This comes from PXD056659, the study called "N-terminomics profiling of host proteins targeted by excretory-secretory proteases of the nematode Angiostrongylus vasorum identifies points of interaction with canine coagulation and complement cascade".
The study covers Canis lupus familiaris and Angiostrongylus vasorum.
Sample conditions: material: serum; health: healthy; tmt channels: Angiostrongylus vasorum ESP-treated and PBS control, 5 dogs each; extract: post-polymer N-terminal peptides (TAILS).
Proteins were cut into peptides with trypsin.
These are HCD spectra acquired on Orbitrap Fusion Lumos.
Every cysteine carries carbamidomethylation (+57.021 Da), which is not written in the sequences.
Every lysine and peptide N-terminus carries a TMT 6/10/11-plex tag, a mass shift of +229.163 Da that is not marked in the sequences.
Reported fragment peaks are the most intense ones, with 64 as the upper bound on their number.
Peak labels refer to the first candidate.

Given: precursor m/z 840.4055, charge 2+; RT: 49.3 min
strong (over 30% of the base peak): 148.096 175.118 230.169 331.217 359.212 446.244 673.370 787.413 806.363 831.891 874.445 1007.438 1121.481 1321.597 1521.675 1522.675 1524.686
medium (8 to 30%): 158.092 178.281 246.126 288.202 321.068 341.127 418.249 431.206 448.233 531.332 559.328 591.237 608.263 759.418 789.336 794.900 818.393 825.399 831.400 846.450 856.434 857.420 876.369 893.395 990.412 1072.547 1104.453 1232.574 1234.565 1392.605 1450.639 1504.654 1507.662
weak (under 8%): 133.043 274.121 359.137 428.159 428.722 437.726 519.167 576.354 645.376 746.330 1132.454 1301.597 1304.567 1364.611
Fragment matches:
  133.043 imm. C(cam)
  158.092 y1-NH3
  175.118 y1
  230.169 whole tag
  246.126 CL-CO internal
  274.121 CL internal
  288.202 y2
  321.068 CC internal
  331.217 a1
  341.127 PTC-H2O internal
  359.137 PTC internal
  359.212 b1
  418.249 a2
  431.206 y3-NH3
  446.244 b2
  448.233 y3
  519.167 PTCC internal
  531.332 a3
  559.328 b3
  591.237 y4-NH3
  608.263 y4
  645.376 a4
  673.370 b4
  759.418 a5
  787.413 b5
  789.336 y6-NH3
  806.363 y6
  831.400 parent-H2O++
  831.891 parent-NH3++
  846.450 a6
  856.434 b6-H2O
  857.420 b6-NH3
  874.445 b6
  876.369 y7-NH3
  893.395 y7
  990.412 y8-NH3
  1007.438 y8
  1072.547 b8
  1104.453 y9-NH3
  1121.481 y9
  1232.574 b9
  1234.565 y10
  1304.567 y11-NH3
  1321.597 y11
  1364.611 a10
  1392.605 b10
Leading candidate: ESLNNSPTCCLR
ID confidence: 99%
Modified residues: only the fixed ones | Calculated mass: 1678.7970 Da | Precursor error: -0.3 ppm | Intensity explained: 71% | Bonds covered: 10 of 11 | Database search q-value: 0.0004 | Observed mass: 1678.796 Da | Cleavage: one end was not made by the enzyme | Order not fixed by the main ion series: P7-T8